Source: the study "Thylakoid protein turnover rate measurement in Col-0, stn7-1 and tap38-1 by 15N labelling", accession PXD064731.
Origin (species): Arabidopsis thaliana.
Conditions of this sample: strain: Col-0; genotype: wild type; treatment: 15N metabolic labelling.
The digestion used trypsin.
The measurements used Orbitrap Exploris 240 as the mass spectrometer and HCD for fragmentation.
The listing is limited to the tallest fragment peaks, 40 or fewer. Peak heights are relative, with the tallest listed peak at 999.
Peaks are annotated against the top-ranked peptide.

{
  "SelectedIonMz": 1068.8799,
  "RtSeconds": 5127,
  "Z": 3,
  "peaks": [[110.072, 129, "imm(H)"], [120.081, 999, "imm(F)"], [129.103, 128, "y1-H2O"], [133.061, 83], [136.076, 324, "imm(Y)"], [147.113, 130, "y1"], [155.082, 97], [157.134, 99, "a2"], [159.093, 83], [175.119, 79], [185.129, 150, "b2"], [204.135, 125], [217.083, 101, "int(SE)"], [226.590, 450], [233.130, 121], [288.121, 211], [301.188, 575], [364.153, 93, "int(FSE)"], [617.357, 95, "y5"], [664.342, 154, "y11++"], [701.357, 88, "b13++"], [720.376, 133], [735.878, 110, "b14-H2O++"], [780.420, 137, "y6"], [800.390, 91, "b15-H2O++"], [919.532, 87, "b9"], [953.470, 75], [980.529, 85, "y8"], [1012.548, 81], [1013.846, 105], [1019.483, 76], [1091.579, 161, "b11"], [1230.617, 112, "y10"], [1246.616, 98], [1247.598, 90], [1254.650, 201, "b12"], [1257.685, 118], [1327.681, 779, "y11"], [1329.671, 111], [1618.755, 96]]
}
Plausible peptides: {"LAVAINHLSGDYFSEFLPYSTVYLEVEK": 0.90}
PTMs: none | Theoretical neutral mass: 3203.6067 Da | Error: +3.5 ppm | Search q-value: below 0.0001 | Measured neutral mass: 3203.618 Da